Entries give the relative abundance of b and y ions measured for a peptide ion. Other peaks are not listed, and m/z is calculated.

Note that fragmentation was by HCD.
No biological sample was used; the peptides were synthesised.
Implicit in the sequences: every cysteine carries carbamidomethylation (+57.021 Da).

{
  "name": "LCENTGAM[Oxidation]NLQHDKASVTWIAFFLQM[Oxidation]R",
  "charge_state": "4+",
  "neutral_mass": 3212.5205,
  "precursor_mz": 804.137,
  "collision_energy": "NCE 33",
  "peakList": [[175.119, 156, "y1"], [274.122, 707, "b2"], [322.154, 85, "y2"], [355.686, 109, "y5++"], [403.165, 164, "b3"], [429.221, 114, "y6++"], [450.213, 385, "y3"], [517.208, 84, "b4"], [563.297, 583, "y4"], [618.255, 74, "b5"], [675.277, 55, "b6"], [710.365, 681, "y5"], [857.434, 722, "y6"], [928.471, 999, "y7"], [993.954, 105, "b18++"], [1041.555, 205, "y8"], [1086.994, 66, "b19++"], [1179.054, 50, "b21++"], [1227.634, 62, "y9"], [1328.682, 52, "y10"]]
}

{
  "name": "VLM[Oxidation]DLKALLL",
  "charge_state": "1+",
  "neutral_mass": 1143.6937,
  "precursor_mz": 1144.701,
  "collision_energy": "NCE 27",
  "peakList": [[360.195, 81, "b3"], [475.222, 281, "b4"], [557.402, 133, "y5"], [588.306, 441, "b5"], [716.401, 138, "b6"], [787.438, 670, "b7"], [900.522, 997, "b8"], [1013.606, 999, "b9"]]
}

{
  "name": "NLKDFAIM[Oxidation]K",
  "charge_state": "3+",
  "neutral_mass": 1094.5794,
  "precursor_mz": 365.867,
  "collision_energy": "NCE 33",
  "peakList": [[147.113, 386, "y1"], [204.120, 56, "y3++"], [228.134, 44, "b2"], [239.638, 27, "y4++"], [294.148, 999, "y2"], [345.184, 29, "b6++"], [407.232, 691, "y3"], [434.733, 43, "y7++"], [471.256, 123, "b4"], [478.269, 209, "y4"], [618.325, 95, "b5"], [625.338, 63, "y5"], [740.365, 109, "y6"]]
}

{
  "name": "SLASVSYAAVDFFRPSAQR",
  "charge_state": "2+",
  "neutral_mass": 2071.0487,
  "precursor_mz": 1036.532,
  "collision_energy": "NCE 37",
  "peakList": [[175.119, 922, "y1"], [201.123, 979, "b2"], [272.160, 559, "b3"], [359.193, 485, "b4"], [545.293, 82, "b6"], [558.299, 999, "y5"], [562.286, 106, "y9++"], [647.339, 108, "y11++"], [764.389, 174, "y13++"], [807.905, 140, "y14++"], [900.955, 231, "y16++"], [936.474, 158, "y17++"], [1008.537, 479, "y8"], [1064.526, 80, "b11"], [1293.670, 105, "y11"], [1364.707, 118, "y12"], [1514.764, 115, "b14"]]
}